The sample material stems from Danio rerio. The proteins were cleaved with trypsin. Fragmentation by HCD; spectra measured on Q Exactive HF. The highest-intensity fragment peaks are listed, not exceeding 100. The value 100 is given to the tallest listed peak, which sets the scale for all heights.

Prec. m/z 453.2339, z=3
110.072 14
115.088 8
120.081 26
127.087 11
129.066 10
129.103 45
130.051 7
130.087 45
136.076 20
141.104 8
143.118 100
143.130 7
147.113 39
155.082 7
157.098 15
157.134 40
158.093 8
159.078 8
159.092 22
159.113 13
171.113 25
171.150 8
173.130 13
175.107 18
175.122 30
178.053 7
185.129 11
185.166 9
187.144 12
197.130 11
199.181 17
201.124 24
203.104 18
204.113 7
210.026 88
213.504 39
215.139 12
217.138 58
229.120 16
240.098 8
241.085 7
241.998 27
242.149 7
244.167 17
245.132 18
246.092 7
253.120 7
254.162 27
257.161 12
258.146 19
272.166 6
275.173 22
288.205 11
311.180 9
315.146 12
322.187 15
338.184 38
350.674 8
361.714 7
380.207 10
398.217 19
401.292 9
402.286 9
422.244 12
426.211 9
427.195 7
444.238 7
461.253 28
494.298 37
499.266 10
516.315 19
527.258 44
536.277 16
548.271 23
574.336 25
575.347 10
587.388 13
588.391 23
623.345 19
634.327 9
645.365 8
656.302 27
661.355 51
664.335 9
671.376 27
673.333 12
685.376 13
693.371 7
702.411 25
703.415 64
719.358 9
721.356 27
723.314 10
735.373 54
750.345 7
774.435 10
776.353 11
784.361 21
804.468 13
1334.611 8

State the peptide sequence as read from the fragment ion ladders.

The precursor has m/z 453.2339 and charge 3+, which gives a neutral mass of 1356.680 Da.

y ladder, read from the C-terminal end, beginning with water plus a proton (19.018):
y1 147.113: +128.095 = K
y2 275.173: +128.060 = Q
y3 461.253: +186.080 = W
y4 574.336: +113.083 = L/I
Step from the final y ion to the whole peptide (MH+): 783.35 = an unresolved gap

b ladder, starting at 1.007 for a proton, read from the N-terminus:
b2 254.162: +253.155 = a gap that fits P + R (order open)
b3 311.180: +57.018 = G
b4 398.217: +87.037 = S
b5 527.258: +129.041 = E
b6 656.302: +129.044 = E
b7 784.361: +128.059 = Q

Sequence with mass gaps: {253.155}GSEEQLWQK. Each L may be isoleucine.

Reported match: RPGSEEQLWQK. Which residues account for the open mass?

The gap of 253.155 is RP, calculated 253.154.
Whole peptide: calculated 1356.679 Da, measured 1356.680.

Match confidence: secure
Peaks accounted for: 130.087 -> y1-17 | 129.103 -> y1-18 | 527.258 -> b5 | 147.113 -> y1 | 461.253 -> y3 | 254.162 -> b2 | 656.302 -> b6 | 574.336 -> y4 | 159.092 -> imm. W | 275.173 -> y2 | 784.361 -> b7 | 258.146 -> y2-17 | 398.217 -> b4 | 257.161 -> y2-18 | 380.207 -> b4-18 | 499.266 -> a5 | 311.180 -> b3